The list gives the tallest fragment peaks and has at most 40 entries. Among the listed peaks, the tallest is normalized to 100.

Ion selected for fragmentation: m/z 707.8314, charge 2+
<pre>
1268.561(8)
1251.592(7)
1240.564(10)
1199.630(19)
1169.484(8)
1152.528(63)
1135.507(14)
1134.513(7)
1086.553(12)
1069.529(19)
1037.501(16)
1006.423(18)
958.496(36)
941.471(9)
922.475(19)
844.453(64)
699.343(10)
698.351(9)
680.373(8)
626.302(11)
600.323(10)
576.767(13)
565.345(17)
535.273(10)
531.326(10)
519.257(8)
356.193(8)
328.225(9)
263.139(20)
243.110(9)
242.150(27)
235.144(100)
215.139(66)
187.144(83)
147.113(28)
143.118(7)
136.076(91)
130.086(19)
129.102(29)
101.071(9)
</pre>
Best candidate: YVDDNQDRYVK
Probability: 0.99
Not ruled out: none close
Mods: none; Molecular formula: C61H91N17O22; Calculated mass: 1413.6525 Da; Precursor error: -3.0 ppm; Bonds covered: 9 of 10; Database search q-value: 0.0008; Observed mass: 1413.648 Da
Annotated peaks: 147.11 = y1; 565.35 = y4; 680.37 = y5; 922.48 = y7; 1037.50 = y8; 519.26 = y8++; 1152.53 = y9; 576.77 = y9++; 1251.59 = y10; 626.30 = y10++; 263.14 = b2; 1006.42 = b8; 1169.48 = b9; 1268.56 = b10; 129.10 = y1-H2O; 130.09 = y1-NH3; 1134.51 = y9-H2O; 1135.51 = y9-NH3; 235.14 = a2; 1240.56 = a10; 243.11 = internal NQ; 101.07 = Imm-Q; 136.08 = Imm-Y
Likely also present: TIIQNPTDQQKK/2 at m/z 707.39, with 215.14 = b2; 328.23 = b3; 531.33 = y4; 844.45 = y7; 958.50 = y8; 1086.55 = y9; 1199.63 = y10

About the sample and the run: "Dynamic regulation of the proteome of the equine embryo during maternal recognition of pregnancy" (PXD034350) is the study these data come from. Source species: Equus caballus. Experimental condition: material: embryo (conceptus). Digestion: trypsin. Note that the data were acquired on Q Exactive HF with HCD fragmentation.